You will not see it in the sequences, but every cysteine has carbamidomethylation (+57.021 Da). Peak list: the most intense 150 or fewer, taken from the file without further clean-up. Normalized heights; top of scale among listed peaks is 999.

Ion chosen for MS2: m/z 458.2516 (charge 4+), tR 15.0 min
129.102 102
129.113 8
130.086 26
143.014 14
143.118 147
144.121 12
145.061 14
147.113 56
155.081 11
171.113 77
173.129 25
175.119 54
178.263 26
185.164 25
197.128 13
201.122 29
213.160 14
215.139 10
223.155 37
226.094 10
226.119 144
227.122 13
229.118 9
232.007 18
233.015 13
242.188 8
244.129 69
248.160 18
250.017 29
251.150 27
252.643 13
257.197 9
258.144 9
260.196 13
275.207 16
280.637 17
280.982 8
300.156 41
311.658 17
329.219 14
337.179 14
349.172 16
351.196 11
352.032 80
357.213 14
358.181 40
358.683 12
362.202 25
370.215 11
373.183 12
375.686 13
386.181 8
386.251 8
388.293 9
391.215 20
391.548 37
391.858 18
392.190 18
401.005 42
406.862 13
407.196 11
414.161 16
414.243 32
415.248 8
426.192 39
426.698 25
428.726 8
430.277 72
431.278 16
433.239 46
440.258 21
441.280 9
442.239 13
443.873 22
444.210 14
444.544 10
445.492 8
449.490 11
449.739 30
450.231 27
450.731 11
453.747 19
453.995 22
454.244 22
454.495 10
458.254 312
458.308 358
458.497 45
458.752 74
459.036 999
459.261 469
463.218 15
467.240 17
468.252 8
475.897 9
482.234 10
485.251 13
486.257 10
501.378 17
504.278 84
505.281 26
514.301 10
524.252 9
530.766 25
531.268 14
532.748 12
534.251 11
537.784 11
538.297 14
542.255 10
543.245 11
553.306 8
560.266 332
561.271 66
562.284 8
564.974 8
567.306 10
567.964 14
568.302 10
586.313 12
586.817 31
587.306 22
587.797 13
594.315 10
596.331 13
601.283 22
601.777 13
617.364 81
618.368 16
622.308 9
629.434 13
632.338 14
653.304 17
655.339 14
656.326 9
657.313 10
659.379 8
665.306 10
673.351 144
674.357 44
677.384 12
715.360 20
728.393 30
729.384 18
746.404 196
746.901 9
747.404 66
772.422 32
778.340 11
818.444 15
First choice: HISFHQEQGHQLLKK - 0.90
Molecular formula: C82H128N26O22
Calculated monoisotopic mass: 1828.9696 Da
Share of listed intensity explained: 9%
Bonds covered: 11 of 14
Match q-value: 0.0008
Source protein: Thiopurine S-methyltransferase (Tpmt, O55060)
Protein positions: 32-46
Species: Mus musculus
Order taken from the database: S3-F4, E7-G9
Peak identities: 129.102 = y1-18; 130.086 = y1-17; 147.113 = y1; 223.155 = a2; 251.150 = b2; 257.197 = y2-18; 275.207 = y2; 311.658 = b5^2; 375.686 = b6^2; 388.293 = y3; 443.873 = b11^3; 444.210 = b11^3 isotope; 444.544 = b11^3 2nd isotope; 453.747 = parent-18^4; 453.995 = parent-17^4; 454.244 = parent-17^4 isotope; 454.495 = parent-17^4 2nd isotope; 467.240 = b4-18; 485.251 = b4; 501.378 = y4; 532.748 = b9^2; 564.974 = y14^3; 594.315 = a5; 596.331 = y10-17^2; 601.283 = b10^2; 622.308 = b5; 629.434 = y5; 665.306 = b11^2
Probable co-eluting peptide: GSVLPNSDK, 2+, precursor 458.74. Ions: 145.061 = b2; 244.129 = b3; 349.172 = y3; 357.213 = b4; 560.266 = y5; 655.339 = b7; 673.351 = y6; 772.422 = y7

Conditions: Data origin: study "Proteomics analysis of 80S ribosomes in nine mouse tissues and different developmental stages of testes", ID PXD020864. Organism(s): Mus musculus. The sample: material: kidney; time: adult; extract: 80S ribosome (monosome) proteins. Proteins were digested with trypsin. Run on Orbitrap Fusion Lumos, fragmented with HCD.